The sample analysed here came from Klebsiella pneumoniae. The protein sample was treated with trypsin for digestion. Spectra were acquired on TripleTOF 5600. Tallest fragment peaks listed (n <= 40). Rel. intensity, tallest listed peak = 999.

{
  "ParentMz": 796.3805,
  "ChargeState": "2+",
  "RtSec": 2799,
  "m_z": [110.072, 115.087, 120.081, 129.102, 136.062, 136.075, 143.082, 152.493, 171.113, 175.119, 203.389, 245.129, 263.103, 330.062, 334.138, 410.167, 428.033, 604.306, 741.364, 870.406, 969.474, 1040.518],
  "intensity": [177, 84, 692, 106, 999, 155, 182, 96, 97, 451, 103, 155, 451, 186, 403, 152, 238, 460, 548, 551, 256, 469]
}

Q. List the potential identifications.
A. AAFDFAVEHNSVER
Match probability: 99%

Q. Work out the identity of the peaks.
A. 175.119 [y1] | 604.306 [y5] | 741.364 [y6] | 870.406 [y7] | 969.474 [y8] | 1040.518 [y9] | 143.082 [b2] | 115.087 [a2] | 171.113 [int. AV] | 263.103 [int. FD] | 334.138 [int. AFD] | 110.072 [Imm-H] | 120.081 [Imm-F]

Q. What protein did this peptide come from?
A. ATP synthase subunit delta (atpH, A6TG39), residues 14 to 27.